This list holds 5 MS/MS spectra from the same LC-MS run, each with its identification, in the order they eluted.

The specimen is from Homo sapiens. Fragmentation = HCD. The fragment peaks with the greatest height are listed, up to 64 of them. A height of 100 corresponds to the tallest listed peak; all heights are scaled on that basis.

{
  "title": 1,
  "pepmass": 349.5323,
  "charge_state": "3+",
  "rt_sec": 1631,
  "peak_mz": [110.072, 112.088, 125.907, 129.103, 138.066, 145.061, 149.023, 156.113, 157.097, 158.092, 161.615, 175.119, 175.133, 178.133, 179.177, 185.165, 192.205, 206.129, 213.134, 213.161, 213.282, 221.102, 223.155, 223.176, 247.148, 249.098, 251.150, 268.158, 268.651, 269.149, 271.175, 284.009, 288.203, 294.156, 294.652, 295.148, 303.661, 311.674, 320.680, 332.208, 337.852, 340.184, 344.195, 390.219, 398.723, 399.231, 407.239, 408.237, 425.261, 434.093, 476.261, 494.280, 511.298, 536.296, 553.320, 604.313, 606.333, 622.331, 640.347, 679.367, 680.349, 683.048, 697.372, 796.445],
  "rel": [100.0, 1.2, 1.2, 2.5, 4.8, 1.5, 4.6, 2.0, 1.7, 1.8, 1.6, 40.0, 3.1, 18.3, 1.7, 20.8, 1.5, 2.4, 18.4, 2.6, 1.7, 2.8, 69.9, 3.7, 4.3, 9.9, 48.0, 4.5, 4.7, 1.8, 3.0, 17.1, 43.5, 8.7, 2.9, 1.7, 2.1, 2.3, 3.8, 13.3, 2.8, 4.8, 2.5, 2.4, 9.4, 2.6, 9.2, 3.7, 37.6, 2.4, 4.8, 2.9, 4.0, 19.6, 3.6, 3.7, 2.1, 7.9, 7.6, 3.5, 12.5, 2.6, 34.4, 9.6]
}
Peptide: HIVGSQHIR (very strong, 99%)
Explained intensity: 81%
Observed mass: 1045.575 Da
Order taken from the database: H1-I2
Identified fragments: immonium H at 110.072, immonium R-NH3 at 112.088, VG-CO internal at 129.103, GS internal at 145.061, VG internal at 157.097, y1-NH3 at 158.092, y1 at 175.119, IV-CO internal at 185.165, y3 2+ at 213.134, IV internal at 213.161, a2 at 223.155, b2 at 251.150, y4-NH3 2+ at 268.651, y2-NH3 at 271.175, y2 at 288.203, y5 2+ at 320.680, b3-H2O at 332.208, y6-H2O 2+ at 340.184, y7 2+ at 398.723, b4 at 407.239, y3-NH3 at 408.237, y3 at 425.261, b5-H2O at 476.261, y4-NH3 at 536.296, y4 at 553.320, b6-H2O at 604.313, b6 at 622.331, y5 at 640.347, y6-H2O at 679.367, y6-NH3 at 680.349, y6 at 697.372, y7 at 796.445

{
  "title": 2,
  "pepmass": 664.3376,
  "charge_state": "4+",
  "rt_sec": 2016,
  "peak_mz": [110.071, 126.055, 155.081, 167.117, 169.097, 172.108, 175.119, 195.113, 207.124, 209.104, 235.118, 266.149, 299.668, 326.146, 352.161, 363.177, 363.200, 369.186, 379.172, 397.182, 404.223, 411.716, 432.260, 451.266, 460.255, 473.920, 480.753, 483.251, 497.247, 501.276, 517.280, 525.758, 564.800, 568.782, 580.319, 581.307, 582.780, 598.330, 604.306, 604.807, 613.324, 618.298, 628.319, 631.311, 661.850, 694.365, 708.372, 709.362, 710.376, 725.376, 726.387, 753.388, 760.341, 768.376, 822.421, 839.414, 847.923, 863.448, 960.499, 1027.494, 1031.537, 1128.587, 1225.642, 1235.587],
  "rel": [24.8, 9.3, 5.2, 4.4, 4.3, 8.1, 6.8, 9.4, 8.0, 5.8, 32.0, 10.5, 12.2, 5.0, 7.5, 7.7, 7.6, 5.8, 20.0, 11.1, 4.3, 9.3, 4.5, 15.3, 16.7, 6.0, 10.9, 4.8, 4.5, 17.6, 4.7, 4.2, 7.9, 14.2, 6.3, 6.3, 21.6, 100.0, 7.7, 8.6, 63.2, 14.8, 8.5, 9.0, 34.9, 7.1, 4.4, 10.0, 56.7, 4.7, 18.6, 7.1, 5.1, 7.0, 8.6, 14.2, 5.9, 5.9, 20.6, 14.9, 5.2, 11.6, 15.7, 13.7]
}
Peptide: GGGPGAPHEGPLHAPPPPAPHQPPAASR (very strong, 99%)
Explained intensity: 83%
Observed mass: 2653.321 Da
Order taken from the database: G1-G5, P7-E9, G10-L12, A25-S27
Identified fragments: immonium H at 110.071, GP internal at 155.081, PP-CO internal at 167.117, AP internal at 169.097, y1 at 175.119, PP internal at 195.113, PH-CO internal at 207.124, HA internal at 209.104, PH internal at 235.118, APP internal at 266.149, y6 2+ at 299.668, b5 at 326.146, PHQ internal at 363.177, APPP internal at 363.200, a6 at 369.186, b6-H2O at 379.172, b6 at 397.182, y4 at 404.223, PPPPA internal at 460.255, y14 3+ at 473.920, y9 2+ at 480.753, y5 at 501.276, y11 2+ at 564.800, y6-H2O at 580.319, y6-NH3 at 581.307, b13 2+ at 582.780, y6 at 598.330, y12-NH3 2+ at 604.807, y12 2+ at 613.324, b14 2+ at 618.298, PPAPHQ internal at 628.319, y13 2+ at 661.850, y7-H2O at 708.372, y7-NH3 at 709.362, y14 2+ at 710.376, y7 at 726.387, y22 3+ at 753.388, b9 at 760.341, b19 2+ at 847.923, y8 at 863.448, y9 at 960.499, b12 at 1027.494, y10 at 1031.537, y11 at 1128.587, y12 at 1225.642, b14 at 1235.587

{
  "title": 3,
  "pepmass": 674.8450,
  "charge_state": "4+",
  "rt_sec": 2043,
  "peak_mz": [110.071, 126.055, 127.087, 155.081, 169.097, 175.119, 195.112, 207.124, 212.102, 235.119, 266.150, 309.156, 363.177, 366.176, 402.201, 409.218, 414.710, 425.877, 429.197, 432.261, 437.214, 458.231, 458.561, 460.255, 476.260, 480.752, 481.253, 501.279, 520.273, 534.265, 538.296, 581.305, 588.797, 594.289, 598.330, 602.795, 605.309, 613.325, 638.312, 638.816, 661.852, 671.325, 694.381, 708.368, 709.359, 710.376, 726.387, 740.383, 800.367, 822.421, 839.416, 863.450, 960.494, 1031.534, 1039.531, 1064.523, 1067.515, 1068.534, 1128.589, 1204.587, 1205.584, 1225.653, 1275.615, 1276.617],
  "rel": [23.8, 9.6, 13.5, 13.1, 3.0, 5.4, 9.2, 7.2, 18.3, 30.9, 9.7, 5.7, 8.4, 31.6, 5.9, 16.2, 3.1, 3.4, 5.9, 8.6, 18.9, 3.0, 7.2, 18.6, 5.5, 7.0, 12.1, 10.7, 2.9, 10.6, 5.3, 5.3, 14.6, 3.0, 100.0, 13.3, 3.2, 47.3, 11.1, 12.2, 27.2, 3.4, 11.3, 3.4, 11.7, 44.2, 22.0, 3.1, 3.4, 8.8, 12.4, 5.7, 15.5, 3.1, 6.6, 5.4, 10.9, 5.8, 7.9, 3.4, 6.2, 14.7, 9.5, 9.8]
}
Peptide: [Acetyl]-GGGPGAPHEGPLHAPPPPAPHQPPAASR (strong, 90%)
Explained intensity: 62%
Observed mass: 2695.351 Da
Order taken from the database: G1-A14, P24-S27
Identified fragments: immonium H at 110.071, GP-CO internal at 127.087, GP internal at 155.081, AP internal at 169.097, y1 at 175.119, PP internal at 195.112, PH-CO internal at 207.124, GGP internal at 212.102, PH internal at 235.119, APP internal at 266.150, PHQ internal at 363.177, y12 3+ at 409.218, PPPPA internal at 460.255, y9 2+ at 480.752, y5 at 501.279, y6-NH3 at 581.305, y6 at 598.330, y12 2+ at 613.325, y13 2+ at 661.852, y7-NH3 at 709.359, y14 2+ at 710.376, y7 at 726.387, y8 at 863.450, y9 at 960.494, y10 at 1031.534, y11 at 1128.589, y12 at 1225.653

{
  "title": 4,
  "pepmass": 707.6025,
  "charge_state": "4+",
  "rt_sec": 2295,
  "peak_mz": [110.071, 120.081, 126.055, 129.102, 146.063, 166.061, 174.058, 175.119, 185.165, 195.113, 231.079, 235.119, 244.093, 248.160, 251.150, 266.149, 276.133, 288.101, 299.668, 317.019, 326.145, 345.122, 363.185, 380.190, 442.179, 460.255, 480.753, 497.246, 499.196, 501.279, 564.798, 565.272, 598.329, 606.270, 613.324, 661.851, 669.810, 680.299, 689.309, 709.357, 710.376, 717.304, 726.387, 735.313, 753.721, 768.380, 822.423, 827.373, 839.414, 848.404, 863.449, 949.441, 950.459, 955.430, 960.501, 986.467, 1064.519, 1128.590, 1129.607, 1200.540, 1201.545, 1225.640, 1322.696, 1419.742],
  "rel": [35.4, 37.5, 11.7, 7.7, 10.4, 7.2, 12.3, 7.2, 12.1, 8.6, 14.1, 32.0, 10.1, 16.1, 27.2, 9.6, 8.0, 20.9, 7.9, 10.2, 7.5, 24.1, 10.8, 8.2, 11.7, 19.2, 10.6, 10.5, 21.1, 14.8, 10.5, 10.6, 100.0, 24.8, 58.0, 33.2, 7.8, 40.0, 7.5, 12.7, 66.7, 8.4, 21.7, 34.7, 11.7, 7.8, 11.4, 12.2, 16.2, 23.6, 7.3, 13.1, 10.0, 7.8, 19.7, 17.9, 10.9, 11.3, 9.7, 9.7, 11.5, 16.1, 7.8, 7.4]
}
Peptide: [Acetyl]-MGGGPGAPHEGPLHAPPPPAPHQPPAASR (very strong, 99%)
Explained intensity: 61%
Observed mass: 2826.381 Da
Order taken from the database: A7-L13, H14-A15, P19-A20, P25-S28
Identified fragments: immonium H at 110.071, a1 at 146.063, b1 at 174.058, y1 at 175.119, PP internal at 195.113, b2 at 231.079, PH internal at 235.119, LH internal at 251.150, APP internal at 266.149, b3 at 288.101, y6 2+ at 299.668, b4 at 345.122, b5 at 442.179, PPPPA internal at 460.255, y9 2+ at 480.753, b6 at 499.196, y5 at 501.279, y11 2+ at 564.798, y6 at 598.329, y12 2+ at 613.324, y13 2+ at 661.851, y7-NH3 at 709.357, y14 2+ at 710.376, y7 at 726.387, y8 at 863.449, y9 at 960.501, y11 at 1128.590, b13 at 1200.540, b13 13C at 1201.545, y12 at 1225.640, y13 at 1322.696, y14 at 1419.742

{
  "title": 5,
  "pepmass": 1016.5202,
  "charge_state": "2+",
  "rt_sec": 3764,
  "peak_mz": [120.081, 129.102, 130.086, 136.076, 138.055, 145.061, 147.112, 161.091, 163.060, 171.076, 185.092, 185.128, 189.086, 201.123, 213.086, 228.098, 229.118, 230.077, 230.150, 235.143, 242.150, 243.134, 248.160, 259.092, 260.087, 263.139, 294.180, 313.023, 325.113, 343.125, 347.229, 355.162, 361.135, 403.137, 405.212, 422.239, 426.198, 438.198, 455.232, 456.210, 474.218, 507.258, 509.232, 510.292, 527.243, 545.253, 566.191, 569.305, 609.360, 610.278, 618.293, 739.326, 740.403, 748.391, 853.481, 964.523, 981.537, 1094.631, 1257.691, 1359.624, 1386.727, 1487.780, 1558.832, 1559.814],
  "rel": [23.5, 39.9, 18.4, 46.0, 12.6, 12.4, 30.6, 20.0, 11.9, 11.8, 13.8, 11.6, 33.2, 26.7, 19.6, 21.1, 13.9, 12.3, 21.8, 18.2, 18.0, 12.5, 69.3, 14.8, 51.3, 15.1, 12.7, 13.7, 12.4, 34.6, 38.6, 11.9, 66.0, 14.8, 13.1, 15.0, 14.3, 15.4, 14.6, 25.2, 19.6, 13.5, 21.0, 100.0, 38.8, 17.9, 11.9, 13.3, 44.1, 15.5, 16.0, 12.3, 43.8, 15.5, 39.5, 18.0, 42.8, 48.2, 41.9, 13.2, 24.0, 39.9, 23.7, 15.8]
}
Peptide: TSGDLATEYLQLMVYVTK (very strong, 99%)
Explained intensity: 75%
Observed mass: 2031.026 Da
Order taken from the database: T1-S2, G3-D4
Identified fragments: y1-H2O at 129.102, y1-NH3 at 130.086, immonium Y at 136.076, SG internal at 145.061, y1 at 147.112, a2 at 161.091, b2-H2O at 171.076, LA internal at 185.128, b2 at 189.086, VT internal at 201.123, b3-H2O at 228.098, DL internal at 229.118, y2-H2O at 230.150, VY-CO internal at 235.143, LQ internal at 242.150, y2 at 248.160, SGD internal at 260.087, VY internal at 263.139, b4-H2O at 343.125, y3 at 347.229, b4 at 361.135, YLQ internal at 405.212, b5-H2O at 456.210, b5 at 474.218, y4 at 510.292, b6-H2O at 527.243, b6 at 545.253, y5 at 609.360, y6 at 740.403, y7 at 853.481, y8-NH3 at 964.523, y8 at 981.537, y9 at 1094.631, y10 at 1257.691, y11 at 1386.727, y12 at 1487.780, y13 at 1558.832